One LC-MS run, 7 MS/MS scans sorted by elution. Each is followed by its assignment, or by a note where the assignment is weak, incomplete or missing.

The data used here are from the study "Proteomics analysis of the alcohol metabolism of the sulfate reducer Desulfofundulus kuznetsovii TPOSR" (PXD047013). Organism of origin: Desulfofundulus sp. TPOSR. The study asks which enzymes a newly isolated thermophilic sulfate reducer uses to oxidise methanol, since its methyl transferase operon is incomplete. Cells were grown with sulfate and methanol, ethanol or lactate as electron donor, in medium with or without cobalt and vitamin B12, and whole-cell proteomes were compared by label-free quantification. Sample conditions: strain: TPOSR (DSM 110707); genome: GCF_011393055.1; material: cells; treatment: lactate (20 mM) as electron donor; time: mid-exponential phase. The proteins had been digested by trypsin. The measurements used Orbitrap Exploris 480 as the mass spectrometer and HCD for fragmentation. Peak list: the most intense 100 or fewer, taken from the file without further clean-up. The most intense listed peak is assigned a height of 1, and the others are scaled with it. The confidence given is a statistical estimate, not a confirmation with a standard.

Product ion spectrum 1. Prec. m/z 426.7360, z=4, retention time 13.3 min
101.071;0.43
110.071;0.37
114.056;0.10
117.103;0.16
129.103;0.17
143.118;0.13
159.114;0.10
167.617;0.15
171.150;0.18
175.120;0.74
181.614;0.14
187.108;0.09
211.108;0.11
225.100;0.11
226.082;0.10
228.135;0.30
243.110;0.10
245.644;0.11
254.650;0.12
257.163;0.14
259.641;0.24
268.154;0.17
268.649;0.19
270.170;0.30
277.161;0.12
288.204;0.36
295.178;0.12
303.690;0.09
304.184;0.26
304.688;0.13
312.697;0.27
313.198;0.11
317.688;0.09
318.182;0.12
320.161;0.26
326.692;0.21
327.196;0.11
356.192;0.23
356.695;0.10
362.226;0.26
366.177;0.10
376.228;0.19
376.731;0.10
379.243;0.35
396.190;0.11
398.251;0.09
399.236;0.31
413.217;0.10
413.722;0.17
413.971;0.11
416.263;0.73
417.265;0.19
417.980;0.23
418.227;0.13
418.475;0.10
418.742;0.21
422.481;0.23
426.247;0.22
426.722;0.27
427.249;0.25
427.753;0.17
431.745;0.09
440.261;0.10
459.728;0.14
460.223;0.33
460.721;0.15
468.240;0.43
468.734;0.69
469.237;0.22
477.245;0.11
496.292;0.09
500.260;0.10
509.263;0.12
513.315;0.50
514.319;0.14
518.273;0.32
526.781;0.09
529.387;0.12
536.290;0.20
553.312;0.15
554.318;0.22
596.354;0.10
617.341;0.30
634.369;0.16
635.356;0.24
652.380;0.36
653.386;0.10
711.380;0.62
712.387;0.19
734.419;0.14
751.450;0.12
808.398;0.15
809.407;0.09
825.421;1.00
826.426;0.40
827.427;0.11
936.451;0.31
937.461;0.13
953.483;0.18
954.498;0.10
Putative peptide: KLHSSVVQNDT[Dehydrated]PQIR (0.75); KLHSSVVQND[Dehydrated]TPQIR (0.10)
Too few site-determining ions to place the modification firmly.
Precursor neutral mass: 1702.915 Da
Annotated peaks (top candidate): 101.071: imm(Q); 110.071: imm(H); 159.114: internal-SV-CO; 175.120: y(1); 181.614: b(3)-NH3++; 187.108: internal-SV; 225.100: internal-HS; 228.135: internal-VQ; 243.110: internal-QN; 257.163: y(4)++; 268.154: b(5)-H2O++; 268.649: b(5)-NH3++; 277.161: b(5)++; 288.204: y(2); 317.688: b(6)-H2O++; 318.182: b(6)-NH3++; 326.692: b(6)++; 327.196: b(6)++ iso1; 356.192: y(6)++; 356.695: y(6)++ iso1; 376.228: b(7)++; 376.731: b(7)++ iso1; 379.243: b(3); 398.251: y(3)-H2O; 399.236: y(3)-NH3; 413.217: y(7)++; 416.263: y(3); 417.265: y(3) iso1; 422.481: p-NH3++++; 431.745: b(8)-NH3++; 440.261: b(8)++; 468.240: y(8)-H2O++; 468.734: y(8)-NH3++; 469.237: y(8)-NH3++ iso1; 477.245: y(8)++; 496.292: y(4)-NH3; 513.315: y(4); 514.319: y(4) iso1; 526.781: y(9)++; 536.290: b(5)-NH3; 553.312: b(5); 596.354: y(5); 634.369: b(6)-H2O; 635.356: b(6)-NH3; 652.380: b(6); 653.386: b(6) iso1; 711.380: y(6); 712.387: y(6) iso1; 734.419: b(7)-NH3; 751.450: b(7); 808.398: y(7)-NH3; 809.407: y(7)-NH3 iso1; 825.421: y(7); 826.426: y(7) iso1; 827.427: y(7) iso2; 936.451: y(8)-NH3; 937.461: y(8)-NH3 iso1; 953.483: y(8)

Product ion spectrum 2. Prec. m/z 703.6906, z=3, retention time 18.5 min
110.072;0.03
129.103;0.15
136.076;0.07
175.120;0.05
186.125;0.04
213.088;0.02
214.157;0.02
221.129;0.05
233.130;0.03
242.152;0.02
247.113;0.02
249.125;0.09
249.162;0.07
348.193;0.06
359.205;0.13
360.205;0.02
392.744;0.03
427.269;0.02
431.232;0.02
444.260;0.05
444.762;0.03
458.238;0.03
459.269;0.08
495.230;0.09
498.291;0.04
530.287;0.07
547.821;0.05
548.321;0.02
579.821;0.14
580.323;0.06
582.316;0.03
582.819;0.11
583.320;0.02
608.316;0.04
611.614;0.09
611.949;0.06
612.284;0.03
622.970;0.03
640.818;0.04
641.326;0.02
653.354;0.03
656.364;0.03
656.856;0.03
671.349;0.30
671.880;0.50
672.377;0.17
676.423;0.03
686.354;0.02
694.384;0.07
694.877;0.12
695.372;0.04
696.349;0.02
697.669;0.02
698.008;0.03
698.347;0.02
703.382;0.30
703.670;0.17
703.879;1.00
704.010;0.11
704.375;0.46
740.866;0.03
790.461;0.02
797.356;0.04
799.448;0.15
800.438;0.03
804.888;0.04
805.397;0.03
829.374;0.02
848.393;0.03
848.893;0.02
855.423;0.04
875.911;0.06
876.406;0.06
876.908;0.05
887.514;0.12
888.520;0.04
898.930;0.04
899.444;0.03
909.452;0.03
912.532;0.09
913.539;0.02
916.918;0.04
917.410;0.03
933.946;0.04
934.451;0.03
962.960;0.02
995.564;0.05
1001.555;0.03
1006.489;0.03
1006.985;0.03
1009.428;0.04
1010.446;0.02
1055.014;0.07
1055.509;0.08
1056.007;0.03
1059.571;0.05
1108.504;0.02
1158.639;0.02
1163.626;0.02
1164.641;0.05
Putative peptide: YKGMTTDPDVNPNYIRPK (0.90)
Formula: C93H145N25O29S
Precursor error: +6.6 ppm
Precursor neutral mass: 2108.050 Da
Annotated peaks: 129.103: y(1)-H2O; 136.076: imm(Y); 444.260: y(7)++; 444.762: y(7)++ iso1; 656.856: y(11)++; 676.423: y(5); 698.008: p-NH3+++; 698.347: p-NH3+++ iso1; 790.461: y(6); 797.356: b(7); 887.514: y(7); 888.520: y(7) iso1; 909.452: y(16)++; 1001.555: y(8); 1009.428: b(9); 1108.504: b(10)

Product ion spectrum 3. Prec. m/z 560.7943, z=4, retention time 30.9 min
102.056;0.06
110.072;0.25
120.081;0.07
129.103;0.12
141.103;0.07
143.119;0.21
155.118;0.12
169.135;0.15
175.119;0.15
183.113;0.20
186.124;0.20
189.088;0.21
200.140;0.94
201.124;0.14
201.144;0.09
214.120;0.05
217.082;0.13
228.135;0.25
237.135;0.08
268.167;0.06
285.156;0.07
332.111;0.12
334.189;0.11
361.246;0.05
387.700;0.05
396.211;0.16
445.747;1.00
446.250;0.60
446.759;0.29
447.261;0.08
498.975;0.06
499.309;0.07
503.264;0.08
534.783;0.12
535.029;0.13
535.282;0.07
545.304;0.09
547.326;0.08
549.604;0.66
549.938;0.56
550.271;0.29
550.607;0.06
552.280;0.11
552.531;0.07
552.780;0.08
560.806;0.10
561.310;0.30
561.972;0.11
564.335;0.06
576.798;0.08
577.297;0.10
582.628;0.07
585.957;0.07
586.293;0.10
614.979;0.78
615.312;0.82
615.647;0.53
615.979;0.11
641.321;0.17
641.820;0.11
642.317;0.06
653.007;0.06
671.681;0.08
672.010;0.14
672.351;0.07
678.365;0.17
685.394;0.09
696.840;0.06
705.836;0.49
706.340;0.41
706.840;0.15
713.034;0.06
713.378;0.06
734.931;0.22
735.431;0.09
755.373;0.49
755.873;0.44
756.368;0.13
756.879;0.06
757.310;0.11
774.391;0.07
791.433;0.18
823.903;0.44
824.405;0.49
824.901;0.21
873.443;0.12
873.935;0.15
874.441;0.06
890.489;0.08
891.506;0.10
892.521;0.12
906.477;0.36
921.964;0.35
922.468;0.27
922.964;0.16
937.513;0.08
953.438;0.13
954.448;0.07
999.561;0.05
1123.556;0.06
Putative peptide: SLGLPVYVEEFDVPAYRER picked at isotope +1 (0.99)
Formula: C103H155N25O31
Precursor neutral mass: 2239.148 Da (M+1 peak)
Annotated peaks: 102.056: imm(E); 120.081: imm(F); 175.119: y(1); 183.113: b(2)-H2O; 201.124: b(2); 268.167: internal-GLP; 387.700: y(6)-NH3++; 396.211: y(6)++; 445.747: y(7)++; 446.250: y(7)++ iso1; 503.264: y(8)++; 576.798: y(9)++; 577.297: y(9)++ iso1; 641.321: y(10)++; 641.820: y(10)++ iso1; 642.317: y(10)++ iso2; 696.840: y(11)-H2O++; 705.836: y(11)++; 706.340: y(11)++ iso1; 706.840: y(11)++ iso2; 755.373: y(12)++; 755.873: y(12)++ iso1; 756.368: y(12)++ iso2; 774.391: y(6)-NH3; 890.489: y(7)

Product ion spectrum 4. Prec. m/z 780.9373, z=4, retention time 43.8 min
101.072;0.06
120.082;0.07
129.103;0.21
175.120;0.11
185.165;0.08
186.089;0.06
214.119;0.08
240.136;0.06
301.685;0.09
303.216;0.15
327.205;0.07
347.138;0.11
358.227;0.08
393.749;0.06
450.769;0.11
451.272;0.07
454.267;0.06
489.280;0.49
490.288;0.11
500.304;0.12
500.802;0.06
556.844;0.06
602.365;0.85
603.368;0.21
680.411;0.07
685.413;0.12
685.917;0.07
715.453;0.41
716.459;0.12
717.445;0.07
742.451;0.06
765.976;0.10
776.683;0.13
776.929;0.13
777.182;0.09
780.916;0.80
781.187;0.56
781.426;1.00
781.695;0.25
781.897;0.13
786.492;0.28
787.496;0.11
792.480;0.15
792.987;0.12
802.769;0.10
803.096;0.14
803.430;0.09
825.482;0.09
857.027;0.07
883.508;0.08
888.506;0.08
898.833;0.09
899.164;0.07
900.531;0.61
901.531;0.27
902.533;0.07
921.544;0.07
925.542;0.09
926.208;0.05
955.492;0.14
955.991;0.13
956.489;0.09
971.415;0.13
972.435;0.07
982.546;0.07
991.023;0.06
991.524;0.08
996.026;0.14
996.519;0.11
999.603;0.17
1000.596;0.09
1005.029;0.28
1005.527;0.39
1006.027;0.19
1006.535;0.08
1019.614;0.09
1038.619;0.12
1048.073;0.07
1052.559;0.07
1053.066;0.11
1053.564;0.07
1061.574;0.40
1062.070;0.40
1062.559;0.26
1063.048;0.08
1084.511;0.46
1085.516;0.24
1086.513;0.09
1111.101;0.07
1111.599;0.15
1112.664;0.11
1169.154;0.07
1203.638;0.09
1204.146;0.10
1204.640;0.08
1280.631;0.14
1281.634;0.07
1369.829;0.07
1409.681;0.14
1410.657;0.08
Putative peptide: GAW[Dioxidation]LSTHGELPVEKTLTGVLVNAIIGEKR (0.90)
Formula: C139H230N38O43
Precursor error: +7.1 ppm
Precursor neutral mass: 3119.720 Da
Annotated peaks: 101.072: a(2); 175.120: y(1); 186.089: internal-NA; 214.119: internal-VN; 301.685: y(5)++; 303.216: y(2); 327.205: internal-LVN; 347.138: b(3); 358.227: y(6)++; 393.749: y(7)++; 450.769: y(8)++; 451.272: y(8)++ iso1; 454.267: internal-PVEK; 489.280: y(4); 490.288: y(4) iso1; 500.304: y(9)++; 500.802: y(9)++ iso1; 556.844: y(10)++; 602.365: y(5); 603.368: y(5) iso1; 685.413: y(13)++; 685.917: y(13)++ iso1; 715.453: y(6); 716.459: y(6) iso1; 717.445: y(20)+++; 776.683: p-NH3++++; 776.929: p-NH3++++ iso1; 777.182: p-NH3++++ iso2; 786.492: y(7); 787.496: y(7) iso1; 792.480: y(15)++; 792.987: y(15)++ iso1; 802.769: b(23)+++; 803.096: b(23)+++ iso1; 803.430: b(23)+++ iso2; 883.508: y(8)-NH3; 900.531: y(8); 901.531: y(8) iso1; 902.533: y(8) iso2; 925.542: y(26)+++; 955.492: b(18)++; 955.991: b(18)++ iso1; 956.489: b(18)++ iso2; 971.415: b(9); 996.026: b(19)-H2O++; 996.519: b(19)-H2O++ iso1; 999.603: y(9); 1005.029: b(19)++; 1005.527: b(19)++ iso1; 1006.027: b(19)++ iso2; 1006.535: b(19)++ iso3; 1052.559: b(20)-H2O++; 1053.066: b(20)-NH3++; 1053.564: b(20)-NH3++ iso1; 1061.574: b(20)++; 1062.070: b(20)++ iso1; 1084.511: b(10); 1085.516: b(10) iso1; 1086.513: b(10) iso2; 1111.101: b(21)++; 1111.599: b(21)++ iso1; 1203.638: b(23)++; 1204.146: b(23)++ iso1; 1204.640: b(23)++ iso2; 1280.631: b(12); 1281.634: b(12) iso1; 1369.829: y(13); 1409.681: b(13)

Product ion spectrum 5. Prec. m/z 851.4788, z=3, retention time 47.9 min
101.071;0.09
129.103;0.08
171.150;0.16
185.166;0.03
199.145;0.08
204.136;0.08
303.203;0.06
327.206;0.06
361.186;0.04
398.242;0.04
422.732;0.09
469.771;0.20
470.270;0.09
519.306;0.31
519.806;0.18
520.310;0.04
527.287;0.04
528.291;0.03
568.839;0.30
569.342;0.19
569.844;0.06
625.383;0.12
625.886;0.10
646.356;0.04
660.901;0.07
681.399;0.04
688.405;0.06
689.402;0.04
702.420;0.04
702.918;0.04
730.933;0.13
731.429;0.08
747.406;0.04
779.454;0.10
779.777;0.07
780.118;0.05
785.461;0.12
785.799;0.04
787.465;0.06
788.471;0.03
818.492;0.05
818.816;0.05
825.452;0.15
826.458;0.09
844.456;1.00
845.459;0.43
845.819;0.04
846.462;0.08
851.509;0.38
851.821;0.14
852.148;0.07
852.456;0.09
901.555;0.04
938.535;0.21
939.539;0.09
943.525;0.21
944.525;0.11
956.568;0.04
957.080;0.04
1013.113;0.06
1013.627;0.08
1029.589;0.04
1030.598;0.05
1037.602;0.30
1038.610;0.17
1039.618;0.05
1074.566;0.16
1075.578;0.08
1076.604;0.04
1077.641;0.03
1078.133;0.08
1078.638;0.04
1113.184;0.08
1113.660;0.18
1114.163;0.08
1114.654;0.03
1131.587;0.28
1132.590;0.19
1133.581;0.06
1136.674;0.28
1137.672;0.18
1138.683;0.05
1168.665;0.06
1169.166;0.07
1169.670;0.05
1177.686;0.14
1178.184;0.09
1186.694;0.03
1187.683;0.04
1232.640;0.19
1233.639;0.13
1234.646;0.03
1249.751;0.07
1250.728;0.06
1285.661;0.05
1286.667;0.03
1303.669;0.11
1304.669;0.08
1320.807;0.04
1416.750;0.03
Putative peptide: unidentified
Precursor neutral mass: 2551.415 Da

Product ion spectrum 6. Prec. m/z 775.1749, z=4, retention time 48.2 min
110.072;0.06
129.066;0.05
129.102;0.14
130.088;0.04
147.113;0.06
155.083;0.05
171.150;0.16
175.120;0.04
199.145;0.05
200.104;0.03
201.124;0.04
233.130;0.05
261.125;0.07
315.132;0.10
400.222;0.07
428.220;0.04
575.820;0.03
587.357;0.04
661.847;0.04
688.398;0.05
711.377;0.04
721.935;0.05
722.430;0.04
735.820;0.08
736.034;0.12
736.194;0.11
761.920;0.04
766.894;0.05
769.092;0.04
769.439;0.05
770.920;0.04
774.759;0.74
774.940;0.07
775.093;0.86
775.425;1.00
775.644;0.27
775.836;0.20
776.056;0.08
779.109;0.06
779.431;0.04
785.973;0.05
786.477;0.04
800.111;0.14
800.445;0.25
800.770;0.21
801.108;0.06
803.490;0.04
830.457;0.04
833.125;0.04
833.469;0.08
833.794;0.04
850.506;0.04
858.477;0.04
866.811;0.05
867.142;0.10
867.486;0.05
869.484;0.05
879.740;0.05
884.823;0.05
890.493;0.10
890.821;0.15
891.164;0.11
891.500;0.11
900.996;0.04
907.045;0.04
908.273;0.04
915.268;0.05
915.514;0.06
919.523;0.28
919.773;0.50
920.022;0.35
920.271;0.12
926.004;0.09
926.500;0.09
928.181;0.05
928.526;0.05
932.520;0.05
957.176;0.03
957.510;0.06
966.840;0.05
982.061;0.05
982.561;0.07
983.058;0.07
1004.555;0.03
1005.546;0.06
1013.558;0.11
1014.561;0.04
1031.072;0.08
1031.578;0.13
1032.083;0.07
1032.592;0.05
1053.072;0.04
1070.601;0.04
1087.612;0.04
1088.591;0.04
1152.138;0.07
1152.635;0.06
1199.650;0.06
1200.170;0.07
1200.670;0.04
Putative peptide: AGADIATVPYKVLM[Oxidation]QMLKHPLTDIGIER picked at isotope +1 (0.75); AGADIATVPYKVLMQM[Oxidation]LKHPLTDIGIER picked at isotope +1 (0.25)
Too few site-determining ions to place the modification firmly.
Precursor neutral mass: 3096.670 Da (M+1 peak)
Annotated peaks (top candidate): 110.072: imm(H); 129.066: b(2); 175.120: y(1); 200.104: b(3); 315.132: b(4); 400.222: y(3)-NH3; 428.220: b(5); 575.820: y(10)++; 587.357: y(5); 761.920: y(13)++; 800.111: y(20)+++; 800.445: y(20)+++ iso1; 833.125: y(21)+++; 866.811: y(22)+++; 867.142: y(22)+++ iso1; 890.493: y(23)+++; 890.821: y(23)+++ iso1; 928.181: y(24)+++; 1005.546: y(17)++; 1013.558: y(9); 1014.561: y(9) iso1; 1199.650: y(20)++

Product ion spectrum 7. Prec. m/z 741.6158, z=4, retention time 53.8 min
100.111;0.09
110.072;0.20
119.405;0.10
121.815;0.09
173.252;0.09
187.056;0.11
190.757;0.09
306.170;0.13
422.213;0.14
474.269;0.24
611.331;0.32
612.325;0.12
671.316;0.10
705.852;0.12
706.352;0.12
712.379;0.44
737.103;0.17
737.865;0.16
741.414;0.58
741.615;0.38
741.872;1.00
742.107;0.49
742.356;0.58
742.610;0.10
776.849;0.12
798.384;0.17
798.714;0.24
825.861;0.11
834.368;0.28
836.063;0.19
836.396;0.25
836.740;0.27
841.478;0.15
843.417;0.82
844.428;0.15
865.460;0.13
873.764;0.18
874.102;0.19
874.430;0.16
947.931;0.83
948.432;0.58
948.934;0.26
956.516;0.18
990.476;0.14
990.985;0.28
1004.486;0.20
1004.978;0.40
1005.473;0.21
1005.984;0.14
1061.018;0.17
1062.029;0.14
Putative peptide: GSSLLIDSYVAHVGDDINLIMTHELGR and a calcium ion in place of two protons (+37.947 Da), position not fixed by the fragments (0.40)
Precursor neutral mass: 2962.434 Da
Annotated peaks: 110.072: imm(H); 306.170: y(5)++; 422.213: y(7)++; 474.269: y(4); 611.331: y(5); 712.379: y(6); 737.103: p-H2O++++; 741.615: p++++; 741.872: p++++ iso1; 776.849: b(15)++; 798.384: y(21)+++; 798.714: y(21)+++ iso1; 834.368: b(16)++; 836.063: y(22)+++; 836.396: y(22)+++ iso1; 843.417: y(7); 873.764: y(23)+++; 874.102: y(23)+++ iso1; 874.430: y(23)+++ iso2; 947.931: b(18)++; 948.432: b(18)++ iso1; 948.934: b(18)++ iso2; 956.516: y(8); 1004.486: b(19)++; 1061.018: b(20)++